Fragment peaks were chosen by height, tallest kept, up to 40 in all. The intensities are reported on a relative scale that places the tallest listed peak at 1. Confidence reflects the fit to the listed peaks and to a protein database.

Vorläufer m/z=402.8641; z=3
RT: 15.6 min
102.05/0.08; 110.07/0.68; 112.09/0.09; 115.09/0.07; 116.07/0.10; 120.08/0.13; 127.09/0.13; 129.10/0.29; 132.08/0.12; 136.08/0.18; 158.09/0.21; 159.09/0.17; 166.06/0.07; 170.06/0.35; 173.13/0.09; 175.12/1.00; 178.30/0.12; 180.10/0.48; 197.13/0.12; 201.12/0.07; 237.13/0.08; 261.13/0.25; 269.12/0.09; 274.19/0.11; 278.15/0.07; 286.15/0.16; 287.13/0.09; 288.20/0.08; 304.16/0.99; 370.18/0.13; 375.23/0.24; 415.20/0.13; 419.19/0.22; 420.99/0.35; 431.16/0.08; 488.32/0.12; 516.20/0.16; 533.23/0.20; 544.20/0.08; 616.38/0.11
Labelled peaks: y1 +R (175.12), y2 +E (304.16), y3 +D (419.19), y4 +N (533.23), b2 +LM[+15.9949] (261.13), y1-17 (158.09), y2-18 (286.15), y2-17 (287.13), y4-17 (516.20), b2-64 (197.13), b3-17 (415.20), immonium E (102.05), immonium R-17 (112.09)
Match: LM[+15.9949]K[+43.0058]ELNDER - 85%; or another sequence or form - 15%
Molecular formula: C48H83N15O19S
Theoretical neutral mass: 1205.5710 Da
Error: -0.5 ppm
Share of listed intensity explained: 45%
Backbone bonds with an ion: 5 of 8
Residues whose order the peaks leave open: L1-M2, K3-L5

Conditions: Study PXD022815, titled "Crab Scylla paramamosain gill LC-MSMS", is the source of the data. The origin of the sample is Scylla paramamosain. The protein sample was treated with trypsin for digestion. Fragment spectra were generated by HCD and measured on Orbitrap Fusion Lumos.